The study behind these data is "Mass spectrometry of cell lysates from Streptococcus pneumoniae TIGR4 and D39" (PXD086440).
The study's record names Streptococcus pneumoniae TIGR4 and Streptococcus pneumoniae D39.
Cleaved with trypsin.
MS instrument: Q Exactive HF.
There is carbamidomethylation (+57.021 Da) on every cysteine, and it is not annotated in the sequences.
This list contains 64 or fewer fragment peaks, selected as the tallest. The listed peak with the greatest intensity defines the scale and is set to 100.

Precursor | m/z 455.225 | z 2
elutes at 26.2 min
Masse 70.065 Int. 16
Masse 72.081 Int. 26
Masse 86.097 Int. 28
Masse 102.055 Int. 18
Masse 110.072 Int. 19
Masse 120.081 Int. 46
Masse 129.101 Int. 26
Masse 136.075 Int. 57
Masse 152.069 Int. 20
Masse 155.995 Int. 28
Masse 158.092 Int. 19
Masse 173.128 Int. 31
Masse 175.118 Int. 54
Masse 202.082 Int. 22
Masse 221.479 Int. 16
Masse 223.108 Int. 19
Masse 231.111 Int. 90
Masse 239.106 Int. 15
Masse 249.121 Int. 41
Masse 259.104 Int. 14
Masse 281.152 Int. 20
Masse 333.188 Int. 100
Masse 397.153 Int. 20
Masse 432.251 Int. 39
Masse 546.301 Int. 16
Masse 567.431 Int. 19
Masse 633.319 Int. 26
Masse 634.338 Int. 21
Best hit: EFSNVGTR (firm)
Share of listed intensity explained: 46%
Backbone bonds with an ion: 4 of 7
Fragment assignments:
Masse 70.065 Int. 16 "?"
Masse 72.081 Int. 26 "immonium V"
Masse 86.097 Int. 28 "?"
Masse 102.055 Int. 18 "a1+"
Masse 110.072 Int. 19 "?"
Masse 120.081 Int. 46 "immonium F"
Masse 129.101 Int. 26 "?"
Masse 136.075 Int. 57 "?"
Masse 152.069 Int. 20 "?"
Masse 155.995 Int. 28 "?"
Masse 158.092 Int. 19 "y1-NH3+"
Masse 173.128 Int. 31 "?"
Masse 175.118 Int. 54 "y1+"
Masse 202.082 Int. 22 "internal-SN"
Masse 221.479 Int. 16 "?"
Masse 223.108 Int. 19 "?"
Masse 231.111 Int. 90 "?"
Masse 239.106 Int. 15 "?"
Masse 249.121 Int. 41 "a2+"
Masse 259.104 Int. 14 "b2-H2O+"
Masse 281.152 Int. 20 "?"
Masse 333.188 Int. 100 "y3+"
Masse 397.153 Int. 20 "?"
Masse 432.251 Int. 39 "y4+"
Masse 546.301 Int. 16 "y5+"
Masse 567.431 Int. 19 "?"
Masse 633.319 Int. 26 "?"
Masse 634.338 Int. 21 "?"